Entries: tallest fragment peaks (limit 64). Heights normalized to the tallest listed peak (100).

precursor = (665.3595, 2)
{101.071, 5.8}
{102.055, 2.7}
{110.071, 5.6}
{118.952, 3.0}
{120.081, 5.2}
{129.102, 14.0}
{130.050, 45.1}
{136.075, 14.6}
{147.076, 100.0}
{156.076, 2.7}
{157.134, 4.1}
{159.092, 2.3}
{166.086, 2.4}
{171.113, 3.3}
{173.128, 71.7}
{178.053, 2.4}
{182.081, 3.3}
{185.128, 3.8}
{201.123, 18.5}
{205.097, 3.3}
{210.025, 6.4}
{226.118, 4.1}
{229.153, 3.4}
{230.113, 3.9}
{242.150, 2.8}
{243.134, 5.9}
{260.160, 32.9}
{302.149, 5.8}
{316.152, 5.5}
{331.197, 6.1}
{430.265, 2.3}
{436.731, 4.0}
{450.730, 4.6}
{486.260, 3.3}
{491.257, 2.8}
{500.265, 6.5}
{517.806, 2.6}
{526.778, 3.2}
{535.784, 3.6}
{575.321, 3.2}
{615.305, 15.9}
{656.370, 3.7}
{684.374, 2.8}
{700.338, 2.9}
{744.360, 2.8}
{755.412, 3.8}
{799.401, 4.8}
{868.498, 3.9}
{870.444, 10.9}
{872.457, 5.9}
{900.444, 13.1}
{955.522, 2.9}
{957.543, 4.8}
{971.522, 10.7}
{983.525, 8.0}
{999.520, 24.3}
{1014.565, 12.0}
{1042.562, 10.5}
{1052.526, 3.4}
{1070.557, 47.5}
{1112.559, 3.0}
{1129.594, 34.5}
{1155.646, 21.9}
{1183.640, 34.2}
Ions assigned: 147.076 [y1] | 260.160 [y2] | 331.197 [y3] | 430.265 [y4] | 957.543 [y10] | 1014.565 [y11] | 1129.594 [y12] | 201.123 [b2] | 316.152 [b3] | 744.360 [b8] | 900.444 [b10] | 450.730 [b10^2] | 999.520 [b11] | 500.265 [b11^2] | 1070.557 [b12] | 535.784 [b12^2] | 1183.640 [b13] | 130.050 [y1-NH3] | 242.150 [y2-H2O] | 243.134 [y2-NH3] | 1112.559 [y12-NH3] | 491.257 [b11-H2O^2] | 526.778 [b12-H2O^2] | 173.128 [a2] | 872.457 [a10] | 971.522 [a11] | 1042.562 [a12] | 1155.646 [a13] | 157.134 [int AL-CO] | 171.113 [int VA] | 185.128 [int AL] | 101.071 [imm. Q]
Proposed peptide: SIDGGGTRGVVALQ, 99%
Formula: C55H96N18O20
Error: -0.3 ppm
Matched intensity: 77%
Cleavages seen: 8 of 13
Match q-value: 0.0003
Order not shown by the fragments: S1-I2, G5-R8, G9-V10

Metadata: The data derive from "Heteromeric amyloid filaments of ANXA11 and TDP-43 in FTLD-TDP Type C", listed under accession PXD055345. The sample analysed here came from Homo sapiens. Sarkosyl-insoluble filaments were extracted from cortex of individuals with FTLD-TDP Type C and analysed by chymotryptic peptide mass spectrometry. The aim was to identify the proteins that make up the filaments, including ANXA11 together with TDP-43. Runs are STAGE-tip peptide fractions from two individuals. Sample conditions: material: prefrontal cortex, sarkosyl-insoluble filament extract; clinical group: FTLD-TDP type C; extract: sarkosyl-insoluble, chymotrypsin digest; fraction: 2. The protease used was chymotrypsin. How were the spectra acquired? On Q Exactive Plus, using HCD.